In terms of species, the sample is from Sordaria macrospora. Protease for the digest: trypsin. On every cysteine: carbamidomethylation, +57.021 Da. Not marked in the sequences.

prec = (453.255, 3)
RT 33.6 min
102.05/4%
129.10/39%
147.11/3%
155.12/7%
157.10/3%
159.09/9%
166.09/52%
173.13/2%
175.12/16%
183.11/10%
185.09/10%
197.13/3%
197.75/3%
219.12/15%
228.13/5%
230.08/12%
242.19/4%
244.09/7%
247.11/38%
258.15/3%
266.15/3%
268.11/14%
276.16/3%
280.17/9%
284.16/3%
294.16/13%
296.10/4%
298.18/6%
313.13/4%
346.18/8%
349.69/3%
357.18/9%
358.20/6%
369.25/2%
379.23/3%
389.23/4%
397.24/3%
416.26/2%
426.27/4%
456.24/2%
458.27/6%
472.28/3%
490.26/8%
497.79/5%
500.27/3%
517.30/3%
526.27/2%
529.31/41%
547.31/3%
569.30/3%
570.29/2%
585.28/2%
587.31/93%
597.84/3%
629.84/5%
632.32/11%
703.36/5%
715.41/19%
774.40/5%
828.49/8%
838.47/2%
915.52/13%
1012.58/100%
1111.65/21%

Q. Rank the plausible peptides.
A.
#1 VM[Oxidation]VPSIKPTVDR | almost certain, 99%

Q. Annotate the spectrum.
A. 157.10 [internal PS-CO] | 175.12 [y1] | 183.11 [b2-CH4SO] | 185.09 [internal PS] | 197.13 [internal VP] | 219.12 [a2] | 242.19 [internal IK] | 247.11 [b2] | 266.15 [internal VPS-H2O] | 280.17 [internal PSI-H2O] | 284.16 [internal VPS] | 294.16 [y5++] | 298.18 [internal PSI] | 346.18 [b3] | 379.23 [b4-CH4SO] | 397.24 [internal VPSI] | 426.27 [internal PSIK] | 458.27 [y8++] | 490.26 [y4] | 497.79 [y9-H2O++] | 547.31 [y10-H2O++] | 569.30 [y5-H2O] | 570.29 [y5-NH3] | 587.31 [y5] | 597.84 [y11-CH4SO++] | 629.84 [y11++] | 715.41 [y6] | 828.49 [y7] | 915.52 [y8] | 1012.58 [y9] | 1111.65 [y10]

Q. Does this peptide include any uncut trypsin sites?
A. No missed sites.

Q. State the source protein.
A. Mannan endo-1,6-alpha-mannosidase (SMACR_01656, A0A8S8ZC70), residues 335 to 346.

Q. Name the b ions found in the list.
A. b2 and b3.